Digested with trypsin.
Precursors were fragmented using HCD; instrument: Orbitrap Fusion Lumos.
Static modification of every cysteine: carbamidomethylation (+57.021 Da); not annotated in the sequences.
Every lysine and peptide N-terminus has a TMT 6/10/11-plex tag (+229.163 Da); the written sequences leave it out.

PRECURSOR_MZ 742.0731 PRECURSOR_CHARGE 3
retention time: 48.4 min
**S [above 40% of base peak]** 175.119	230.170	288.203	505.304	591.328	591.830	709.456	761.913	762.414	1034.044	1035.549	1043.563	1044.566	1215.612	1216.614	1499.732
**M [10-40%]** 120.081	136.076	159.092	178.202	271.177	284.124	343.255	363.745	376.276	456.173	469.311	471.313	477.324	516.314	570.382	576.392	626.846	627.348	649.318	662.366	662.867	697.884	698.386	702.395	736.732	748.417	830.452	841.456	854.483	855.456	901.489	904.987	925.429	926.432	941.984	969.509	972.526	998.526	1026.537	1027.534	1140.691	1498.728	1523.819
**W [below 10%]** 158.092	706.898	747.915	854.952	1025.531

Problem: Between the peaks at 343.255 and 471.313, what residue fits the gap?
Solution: Taking the difference yields 128.058, in agreement with glutamine (Q), residue mass 128.059.

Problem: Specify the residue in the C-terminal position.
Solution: Arginine, written R.

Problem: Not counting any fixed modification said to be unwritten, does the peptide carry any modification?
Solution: The answer is no.

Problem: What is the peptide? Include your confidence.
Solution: LQVRPADGDAAAQWVEIR
Confidence: 0.99
Also possible: none in contention

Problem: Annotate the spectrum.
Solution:
288.203,y2
1216.614,y11 iso1
505.304,b7^2+
1044.566,y9 iso1
1043.563,y9
591.830,b9^2+ iso1
591.328,b9^2+
761.913,b13^2+
1215.612,y11
709.456,b4-NH3
230.170,whole tag
175.119,y1
159.092,imm(W)
698.386,b12^2+ iso1
471.313,b2
662.867,b11^2+ iso1
697.884,b12^2+
662.366,b11^2+
901.489,y7
702.395,y5
1498.728,y14
972.526,y8
627.348,b10^2+ iso1
830.452,y6
855.456,b14^2+ iso1
343.255,b1
363.745,b4^2+
570.382,b3
626.846,b10^2+
456.173,internal PADGD
284.124,internal PAD
516.314,y4
1026.537,y9-NH3
271.177,y2-NH3
158.092,y1-NH3
854.952,b14^2+